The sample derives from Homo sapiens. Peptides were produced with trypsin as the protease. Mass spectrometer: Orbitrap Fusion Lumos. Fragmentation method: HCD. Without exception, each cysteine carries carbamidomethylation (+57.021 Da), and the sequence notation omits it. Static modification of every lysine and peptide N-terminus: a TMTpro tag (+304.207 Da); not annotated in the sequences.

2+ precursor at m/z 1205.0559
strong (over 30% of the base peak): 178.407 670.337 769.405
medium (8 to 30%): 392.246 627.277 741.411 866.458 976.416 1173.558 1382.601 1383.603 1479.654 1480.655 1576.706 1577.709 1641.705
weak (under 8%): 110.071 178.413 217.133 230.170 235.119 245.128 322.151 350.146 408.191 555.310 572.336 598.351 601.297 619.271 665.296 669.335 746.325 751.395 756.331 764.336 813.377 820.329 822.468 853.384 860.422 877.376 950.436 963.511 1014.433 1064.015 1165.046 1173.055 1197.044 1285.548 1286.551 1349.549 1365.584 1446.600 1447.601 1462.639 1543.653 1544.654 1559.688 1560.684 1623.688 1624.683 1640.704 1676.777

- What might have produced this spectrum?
  SYDVPPPPM[+15.9949]EPDHPFYSN
ID confidence: 98%
Runners-up: -

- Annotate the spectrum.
  m/z 627.277: y5
m/z 764.336: y6 +H
m/z 976.416: y8 +PD
m/z 1349.549: y11 +PM[+15.9949]E
m/z 1446.600: y12 +P
m/z 1543.653: y13 +P
m/z 1640.704: y14 +P
m/z 392.246: b1 +S
m/z 555.310: b2 +Y
m/z 670.337: b3 +D
m/z 769.405: b4 +V
m/z 866.458: b5 +P
m/z 963.511: b6 +P
m/z 746.325: y6-H2O
m/z 1285.548: y11-CH4SO
m/z 1382.601: y12-CH4SO
m/z 1479.654: y13-CH4SO
m/z 1576.706: y14-CH4SO
m/z 1623.688: y14-NH3
m/z 751.395: b4-H2O
m/z 741.411: a4
m/z 1173.055: p-CH4SO^2
m/z 217.133: int. PF-CO
m/z 235.119: int. HP
m/z 245.128: int. PF
m/z 350.146: int. PDH
m/z 408.191: int. PFY
m/z 665.296: int. PPPPM[+15.9949]E
m/z 110.071: imm(H)
m/z 1286.551: y11-CH4SO iso1
m/z 1383.603: y12-CH4SO iso1
m/z 1447.601: y12 iso1
m/z 1480.655: y13-CH4SO iso1
m/z 1544.654: y13 iso1
m/z 1624.683: y14-NH3 iso1
m/z 1641.705: y14 iso1

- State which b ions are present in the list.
  b1, b2, b3, b4, b5 and b6.

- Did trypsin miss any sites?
  It has none.

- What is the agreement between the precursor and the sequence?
  The m/z should be 1205.0551 in theory, so the error is +0.7 ppm.